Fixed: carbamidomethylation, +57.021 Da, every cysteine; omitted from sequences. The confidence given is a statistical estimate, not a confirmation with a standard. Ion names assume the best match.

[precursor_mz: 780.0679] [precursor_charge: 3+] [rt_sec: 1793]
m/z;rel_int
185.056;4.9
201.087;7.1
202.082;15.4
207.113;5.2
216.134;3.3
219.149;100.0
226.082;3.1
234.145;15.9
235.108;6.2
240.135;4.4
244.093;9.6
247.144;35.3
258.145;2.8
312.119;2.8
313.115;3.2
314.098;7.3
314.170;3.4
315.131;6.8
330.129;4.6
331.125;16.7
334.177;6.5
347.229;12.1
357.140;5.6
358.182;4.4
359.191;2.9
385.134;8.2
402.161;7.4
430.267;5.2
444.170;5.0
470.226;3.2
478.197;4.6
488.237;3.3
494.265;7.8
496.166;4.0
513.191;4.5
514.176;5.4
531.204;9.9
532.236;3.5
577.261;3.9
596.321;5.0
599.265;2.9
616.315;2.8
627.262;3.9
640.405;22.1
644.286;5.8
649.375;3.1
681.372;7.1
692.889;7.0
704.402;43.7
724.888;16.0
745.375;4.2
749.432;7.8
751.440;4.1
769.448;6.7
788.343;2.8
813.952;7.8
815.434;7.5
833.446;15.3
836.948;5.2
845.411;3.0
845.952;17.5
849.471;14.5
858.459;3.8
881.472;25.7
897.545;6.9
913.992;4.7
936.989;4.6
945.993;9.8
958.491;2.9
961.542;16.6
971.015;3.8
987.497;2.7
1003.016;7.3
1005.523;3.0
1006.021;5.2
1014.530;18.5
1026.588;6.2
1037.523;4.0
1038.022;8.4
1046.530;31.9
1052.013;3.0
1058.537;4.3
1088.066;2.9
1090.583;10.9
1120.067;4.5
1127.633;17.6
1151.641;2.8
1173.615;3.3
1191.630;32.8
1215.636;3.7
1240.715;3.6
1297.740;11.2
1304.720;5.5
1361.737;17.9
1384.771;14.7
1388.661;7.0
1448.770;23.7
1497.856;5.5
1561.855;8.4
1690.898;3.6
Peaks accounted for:
234.145	y2
347.229	y3
494.265	y4
704.402	y6
833.446	y7
961.542	y8
1090.583	y9
1191.630	y10
596.321	y10^2
1304.720	y11
1361.737	y12
681.372	y12^2
1448.770	y13
724.888	y13^2
1561.855	y14
1690.898	y15
845.952	y15^2
881.472	y16^2
945.993	y17^2
1003.016	y18^2
1046.530	y19^2
1120.067	y20^2
247.144	b2
334.177	b3
577.261	b5
216.134	y2-H2O
430.267	y4-CH4SO
640.405	y6-CH4SO
769.448	y7-CH4SO
815.434	y7-H2O
897.545	y8-CH4SO
1026.588	y9-CH4SO
1127.633	y10-CH4SO
1173.615	y10-H2O
1240.715	y11-CH4SO
1297.740	y12-CH4SO
649.375	y12-CH4SO^2
1384.771	y13-CH4SO
692.889	y13-CH4SO^2
1497.856	y14-CH4SO
813.952	y15-CH4SO^2
836.948	y15-H2O^2
849.471	y16-CH4SO^2
913.992	y17-CH4SO^2
936.989	y17-H2O^2
971.015	y18-CH4SO^2
1014.530	y19-CH4SO^2
1037.523	y19-H2O^2
1038.022	y19-NH3^2
1088.066	y20-CH4SO^2
219.149	a2
201.087	internal-EA
202.082	internal-SN
207.113	internal-FS-CO
226.082	internal-NE-H2O
235.108	internal-FS
240.135	internal-EK-H2O
244.093	internal-NE
258.145	internal-EK
312.119	internal-EAE-H2O
313.115	internal-SNE-H2O
314.170	internal-AEL
315.131	internal-NEA
330.129	internal-EAE
331.125	internal-SNE
358.182	internal-PLM[+15.9949]
359.191	internal-TEK
402.161	internal-SNEA
478.197	internal-FSNE
488.237	internal-TEKE
Interpretation: VFSNEAELSGITEKEPLM[+15.9949]LSK
Estimated probability: 99%
PTMs: oxidation on M18 | Chemical formula: C102H168N24O36S | Monoisotopic mass: 2337.1774 Da

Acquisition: This one is from Ursus arctos arctos. The sample: material: blood plasma (EDTA); extract: 50K MWCO filter permeate. Digestion enzyme: trypsin. Instrument: Q Exactive HF, HCD.